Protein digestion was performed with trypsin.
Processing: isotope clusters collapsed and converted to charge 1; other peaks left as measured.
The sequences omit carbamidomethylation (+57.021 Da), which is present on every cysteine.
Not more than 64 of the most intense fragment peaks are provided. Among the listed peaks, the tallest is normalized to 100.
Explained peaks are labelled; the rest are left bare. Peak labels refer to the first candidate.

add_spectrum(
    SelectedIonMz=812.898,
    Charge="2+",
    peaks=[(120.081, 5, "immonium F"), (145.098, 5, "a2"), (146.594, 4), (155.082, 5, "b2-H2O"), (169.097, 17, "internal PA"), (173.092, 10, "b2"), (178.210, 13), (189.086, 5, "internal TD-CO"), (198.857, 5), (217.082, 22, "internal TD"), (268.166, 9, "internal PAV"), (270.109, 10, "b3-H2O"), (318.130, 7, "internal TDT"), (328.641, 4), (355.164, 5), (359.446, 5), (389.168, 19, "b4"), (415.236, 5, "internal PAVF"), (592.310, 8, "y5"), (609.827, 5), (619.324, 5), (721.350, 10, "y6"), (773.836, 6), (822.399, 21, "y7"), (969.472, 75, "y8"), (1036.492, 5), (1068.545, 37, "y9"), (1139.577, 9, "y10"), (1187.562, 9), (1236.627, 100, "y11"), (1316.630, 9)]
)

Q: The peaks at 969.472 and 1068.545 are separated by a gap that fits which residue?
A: The two peaks differ by 99.073; this matches valine (V), residue mass 99.068.

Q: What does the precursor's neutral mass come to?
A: A neutral mass of 1623.781 Da follows from (m/z − 1.00728) × 2.

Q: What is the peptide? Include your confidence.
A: ATDTPAVFTENSLMK - 0.99

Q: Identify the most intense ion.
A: m/z 1236.627, ion y11, the last 11 residues (PAVFTENSLMK), charge 1+.

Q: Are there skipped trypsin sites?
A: No site was missed.

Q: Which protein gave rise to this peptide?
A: Sterol carrier protein 2 (LOC113497353, A0A7E5VWG5, Trichoplusia ni), residues 249 to 263.